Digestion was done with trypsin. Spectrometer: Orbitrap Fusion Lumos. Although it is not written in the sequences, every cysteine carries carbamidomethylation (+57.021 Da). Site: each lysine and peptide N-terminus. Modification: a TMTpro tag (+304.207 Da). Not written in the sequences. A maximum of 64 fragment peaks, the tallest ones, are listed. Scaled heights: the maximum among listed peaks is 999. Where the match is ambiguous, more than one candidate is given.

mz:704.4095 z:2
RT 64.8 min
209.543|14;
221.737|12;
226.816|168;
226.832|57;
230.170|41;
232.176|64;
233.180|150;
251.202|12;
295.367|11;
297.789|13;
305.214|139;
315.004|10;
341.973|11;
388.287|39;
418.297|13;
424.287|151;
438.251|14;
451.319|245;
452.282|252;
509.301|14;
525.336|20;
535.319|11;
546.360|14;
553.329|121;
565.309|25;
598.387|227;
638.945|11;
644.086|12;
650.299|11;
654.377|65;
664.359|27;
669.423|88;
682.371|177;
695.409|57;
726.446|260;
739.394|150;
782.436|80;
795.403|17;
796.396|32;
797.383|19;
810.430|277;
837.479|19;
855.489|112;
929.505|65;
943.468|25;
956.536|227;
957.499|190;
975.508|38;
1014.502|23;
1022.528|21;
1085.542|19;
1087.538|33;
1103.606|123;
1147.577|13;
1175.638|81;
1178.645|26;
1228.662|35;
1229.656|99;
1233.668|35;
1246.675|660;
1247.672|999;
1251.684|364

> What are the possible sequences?
FTEGAFK
Est. probability: 99%
Other possibilities: none

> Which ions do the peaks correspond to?
451.32	y1
598.39	y2
669.42	y3
726.45	y4
855.49	y5
956.54	y6
452.28	b1
553.33	b2
682.37	b3
739.39	b4
810.43	b5
957.50	b6
837.48	y5-H2O
535.32	b2-H2O
664.36	b3-H2O
424.29	a1
525.34	a2
654.38	a3
782.44	a5
929.51	a6
695.41	precursor-H2O++
305.21	intact tag